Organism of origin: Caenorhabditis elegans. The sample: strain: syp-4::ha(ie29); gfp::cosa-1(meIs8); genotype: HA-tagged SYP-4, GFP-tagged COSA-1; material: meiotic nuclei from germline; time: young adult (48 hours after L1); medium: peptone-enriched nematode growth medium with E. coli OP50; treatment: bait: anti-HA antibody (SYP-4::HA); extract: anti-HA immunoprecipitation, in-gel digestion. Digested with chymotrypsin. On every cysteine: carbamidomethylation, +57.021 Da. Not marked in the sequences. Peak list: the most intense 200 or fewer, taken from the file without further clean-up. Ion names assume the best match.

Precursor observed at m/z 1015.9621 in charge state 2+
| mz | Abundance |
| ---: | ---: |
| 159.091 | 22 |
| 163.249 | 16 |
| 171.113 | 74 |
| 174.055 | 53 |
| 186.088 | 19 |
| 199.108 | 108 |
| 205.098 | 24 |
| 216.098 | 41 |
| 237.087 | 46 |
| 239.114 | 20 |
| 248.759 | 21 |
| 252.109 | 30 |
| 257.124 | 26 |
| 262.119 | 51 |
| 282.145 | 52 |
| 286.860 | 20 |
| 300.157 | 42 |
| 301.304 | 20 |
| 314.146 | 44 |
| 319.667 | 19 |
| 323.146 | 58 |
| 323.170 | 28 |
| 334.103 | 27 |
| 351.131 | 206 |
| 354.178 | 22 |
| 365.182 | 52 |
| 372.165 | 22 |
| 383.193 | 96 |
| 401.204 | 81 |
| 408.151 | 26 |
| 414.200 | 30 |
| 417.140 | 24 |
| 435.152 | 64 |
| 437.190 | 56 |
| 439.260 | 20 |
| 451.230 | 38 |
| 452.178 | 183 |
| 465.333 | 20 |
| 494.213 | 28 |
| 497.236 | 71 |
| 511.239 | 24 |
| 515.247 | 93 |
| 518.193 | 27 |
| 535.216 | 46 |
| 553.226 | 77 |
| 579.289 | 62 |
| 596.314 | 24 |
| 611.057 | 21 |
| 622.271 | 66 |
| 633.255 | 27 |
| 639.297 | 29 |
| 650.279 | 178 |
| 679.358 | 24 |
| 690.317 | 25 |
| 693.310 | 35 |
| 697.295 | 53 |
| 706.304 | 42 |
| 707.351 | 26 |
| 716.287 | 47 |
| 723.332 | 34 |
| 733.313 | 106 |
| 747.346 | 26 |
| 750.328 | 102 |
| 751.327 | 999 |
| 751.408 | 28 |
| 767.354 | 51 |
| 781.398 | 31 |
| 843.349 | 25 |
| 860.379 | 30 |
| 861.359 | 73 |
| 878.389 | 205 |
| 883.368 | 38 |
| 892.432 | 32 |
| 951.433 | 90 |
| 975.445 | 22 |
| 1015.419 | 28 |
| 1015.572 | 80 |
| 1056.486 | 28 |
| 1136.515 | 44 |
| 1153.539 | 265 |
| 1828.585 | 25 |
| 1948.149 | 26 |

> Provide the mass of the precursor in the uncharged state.
M = (m/z − 1.00728) × 2 = 2029.910 Da.

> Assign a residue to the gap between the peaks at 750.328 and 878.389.
Gap of 128.061 observed, consistent with residue mass 128.059 for glutamine (Q).

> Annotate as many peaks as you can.
- 159.09: W immonium
- 186.09: b2
- 205.10: y1
- 262.12: y2
- 314.15: GQQ internal
- 323.15: b3
- 323.17: QPP internal
- 354.18: QQP internal
- 372.17: y3-H2O
- 437.19: b4
- 451.23: QQPP internal
- 494.21: b5
- 579.29: PPQQQ internal
- 622.27: b6
- 707.35: PPQQQQ internal
- 750.33: b7
- 860.38: b8-H2O
- 861.36: b8-NH3
- 878.39: b8
- 975.45: b9
- 1056.49: y9
- 1136.52: y10-NH3
- 1153.54: y10

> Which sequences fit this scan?
1) ANHNGQQQPPQQQQGQGW | confident, 99%

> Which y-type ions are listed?
y1, y2, y9 and y10.

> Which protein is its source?
RNA helicase (vbh-1, Q95XY1), residues 7 to 24.

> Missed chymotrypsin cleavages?
No missed cleavages.